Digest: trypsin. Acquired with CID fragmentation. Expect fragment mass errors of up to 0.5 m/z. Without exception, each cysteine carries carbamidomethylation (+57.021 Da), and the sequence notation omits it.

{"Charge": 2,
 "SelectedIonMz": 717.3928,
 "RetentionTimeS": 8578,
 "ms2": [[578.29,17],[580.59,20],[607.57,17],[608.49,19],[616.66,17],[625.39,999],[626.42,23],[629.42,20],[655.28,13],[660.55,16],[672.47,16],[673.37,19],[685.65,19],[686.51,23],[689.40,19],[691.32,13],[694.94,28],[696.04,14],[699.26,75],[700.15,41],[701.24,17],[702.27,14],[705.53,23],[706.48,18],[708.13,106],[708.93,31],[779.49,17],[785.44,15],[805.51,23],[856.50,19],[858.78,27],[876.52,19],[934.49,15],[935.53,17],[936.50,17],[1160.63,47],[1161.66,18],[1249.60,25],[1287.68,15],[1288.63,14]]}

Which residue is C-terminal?
It is lysine (K).

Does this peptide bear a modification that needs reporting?
No, nothing to report.

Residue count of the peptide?
It has 13 residues.

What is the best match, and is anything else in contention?
- AIPEFANLGNLFK [0.99]

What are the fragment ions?
625.39 y11++, 629.42 b6, 708.13 p-H2O++, 805.51 y7, 1249.60 y11

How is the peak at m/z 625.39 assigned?
m/z 625.39 is y11++: the last 11 residues (PEFANLGNLFK), charge 2+.

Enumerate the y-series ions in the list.
y7 and y11.